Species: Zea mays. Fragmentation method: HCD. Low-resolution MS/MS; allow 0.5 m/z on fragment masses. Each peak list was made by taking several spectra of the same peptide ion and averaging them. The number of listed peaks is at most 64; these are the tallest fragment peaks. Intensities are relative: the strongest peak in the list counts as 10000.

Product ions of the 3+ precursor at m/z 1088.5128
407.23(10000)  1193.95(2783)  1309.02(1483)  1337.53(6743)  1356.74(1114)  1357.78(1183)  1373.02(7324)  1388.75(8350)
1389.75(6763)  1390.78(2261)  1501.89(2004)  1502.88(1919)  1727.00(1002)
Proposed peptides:
1. NEYLAGDDFTLADLSHLPNSHYIVNSSDR	90%
Modified residues: none | Chemical formula: C142H211N39O50 | Share of listed intensity explained: 89% | Cleavages seen: 7 of 28
Fragment matches: 407.23 (b3) | 1193.95 (y21²⁺) | 1309.02 (y23²⁺) | 1337.53 (y24²⁺) | 1373.02 (y25²⁺) | 1388.75 (y12) | 1389.75 (y12 isotope) | 1501.89 (y13) | 1502.88 (y13 isotope)